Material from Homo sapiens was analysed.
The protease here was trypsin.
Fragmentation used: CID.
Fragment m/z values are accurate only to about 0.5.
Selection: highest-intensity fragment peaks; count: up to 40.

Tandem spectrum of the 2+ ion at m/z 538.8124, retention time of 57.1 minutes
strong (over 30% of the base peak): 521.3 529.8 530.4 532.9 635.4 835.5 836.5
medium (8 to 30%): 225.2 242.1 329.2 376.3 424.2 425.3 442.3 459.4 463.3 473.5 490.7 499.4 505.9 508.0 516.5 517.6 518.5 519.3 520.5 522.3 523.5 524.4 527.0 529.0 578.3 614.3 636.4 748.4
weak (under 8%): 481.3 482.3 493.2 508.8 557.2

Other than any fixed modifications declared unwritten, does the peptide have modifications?
Yes. Modification entry: a TMT 6/10/11-plex tag on K8.

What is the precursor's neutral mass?
The calculation (m/z − 1.00728) × 2 returns 1075.610 Da.

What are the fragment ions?
376.3 is y1; 463.3 is y2; 578.3 is y3; 635.4 is y4; 748.4 is y5; 835.5 is y6; 242.1 is b2; 329.2 is b3; 442.3 is b4; 499.4 is b5; 614.3 is b6; 225.2 is b2-NH3; 424.2 is b4-H2O; 481.3 is b5-H2O; 529.8 is prec-H2O^2; 636.4 is y4+i; 836.5 is y6+i

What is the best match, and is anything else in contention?
IQSLGDSK[+229.1629]
Match confidence: 99%